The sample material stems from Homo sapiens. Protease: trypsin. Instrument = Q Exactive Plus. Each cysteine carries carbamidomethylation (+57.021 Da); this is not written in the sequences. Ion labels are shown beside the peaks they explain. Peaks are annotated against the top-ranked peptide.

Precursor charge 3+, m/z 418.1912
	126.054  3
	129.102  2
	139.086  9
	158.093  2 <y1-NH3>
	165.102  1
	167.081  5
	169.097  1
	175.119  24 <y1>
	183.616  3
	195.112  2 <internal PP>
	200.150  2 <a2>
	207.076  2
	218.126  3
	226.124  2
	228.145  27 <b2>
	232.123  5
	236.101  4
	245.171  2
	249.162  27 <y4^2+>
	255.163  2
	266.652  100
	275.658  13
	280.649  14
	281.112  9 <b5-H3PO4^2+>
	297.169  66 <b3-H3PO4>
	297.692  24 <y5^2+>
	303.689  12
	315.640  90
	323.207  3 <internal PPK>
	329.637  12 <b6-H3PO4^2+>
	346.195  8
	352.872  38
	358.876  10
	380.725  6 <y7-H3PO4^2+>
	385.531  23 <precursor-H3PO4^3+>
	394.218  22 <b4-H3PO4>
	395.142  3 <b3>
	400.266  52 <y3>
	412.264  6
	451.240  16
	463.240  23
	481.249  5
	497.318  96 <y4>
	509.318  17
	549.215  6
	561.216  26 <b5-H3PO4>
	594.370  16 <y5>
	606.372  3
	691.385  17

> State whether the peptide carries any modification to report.
Yes. Reportable: phosphorylation on S3 and phosphorylation on S5.

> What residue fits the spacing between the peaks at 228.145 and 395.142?
Gap of 166.997 observed, consistent with residue mass 166.998 for serine (S) with phosphorylation.

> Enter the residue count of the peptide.
The peptide is 10 residues long.

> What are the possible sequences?
RAS(ph)PS(ph)PPPKR
Confidence in the match: 0.99

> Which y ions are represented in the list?
y1, y3, y4 and y5.

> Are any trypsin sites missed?
missed=2; after R1 and K9.

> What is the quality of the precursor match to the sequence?
From the calculated m/z, 418.1915, an error of -0.7 ppm follows.

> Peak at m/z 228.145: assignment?
m/z 228.145 is identified as b2, representing the first 2 residues (RA), charge 1+.